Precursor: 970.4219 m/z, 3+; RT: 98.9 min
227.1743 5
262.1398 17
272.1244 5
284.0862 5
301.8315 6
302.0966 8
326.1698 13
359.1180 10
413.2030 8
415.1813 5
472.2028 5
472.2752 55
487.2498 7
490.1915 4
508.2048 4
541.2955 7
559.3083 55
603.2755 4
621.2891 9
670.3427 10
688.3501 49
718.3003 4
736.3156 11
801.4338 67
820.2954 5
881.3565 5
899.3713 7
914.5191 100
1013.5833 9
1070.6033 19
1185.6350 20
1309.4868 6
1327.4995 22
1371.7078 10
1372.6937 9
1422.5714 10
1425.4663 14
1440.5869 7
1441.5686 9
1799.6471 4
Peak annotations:
m/z 262.1398: y2
m/z 472.2752: y4
m/z 559.3083: y5
m/z 688.3501: y6
m/z 801.4338: y7
m/z 914.5191: y8
m/z 1013.5833: y9
m/z 1070.6033: y10
m/z 1185.6350: y11
m/z 1371.7078: y13
m/z 508.2048: b5
m/z 621.2891: b6
m/z 736.3156: b7
m/z 899.3713: b8
m/z 1425.4663: b12
m/z 541.2955: y5-H2O
m/z 670.3427: y6-H2O
m/z 490.1915: b5-H2O
m/z 603.2755: b6-H2O
m/z 718.3003: b7-H2O
m/z 881.3565: b8-H2O
m/z 1327.4995: b12-H3PO4
m/z 1440.5869: b13-H3PO4
m/z 227.1743: int(LL)
m/z 272.1244: int(DGV)
m/z 284.0862: int(GED-H2O)
m/z 302.0966: int(GED)
m/z 326.1698: int(PLD)
m/z 359.1180: int(GEDG)
m/z 413.2030: int(SPLD)
m/z 415.1813: int(DELG)
Peptide candidates:
1. FSGTDLDYS(ph)DDELGEDGVLLESPLDK (fairly confident, 95%)
Mods: phosphorylation on S9
Matched intensity: 90%
Source protein: Importin N-terminal domain-containing protein (SMACR_05388, A0A8S8ZIZ8)
Position in protein: 960-985
Organism: Sordaria macrospora
Neutral mass: 2908.244 Da
Residues the ladder does not order: F1-D5, S9-E12, G14-E15, P23-L24, D25-K26

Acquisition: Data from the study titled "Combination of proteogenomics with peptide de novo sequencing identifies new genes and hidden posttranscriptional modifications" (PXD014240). Sample source (organism): Sordaria macrospora. The sample: strain: R19027 (wild type); genotype: wild type; genome: PRJNA391581; material: mycelium; time: 7 days; medium: BMM liquid medium; method: trypsin digestion, pH 8. Digestion: trypsin.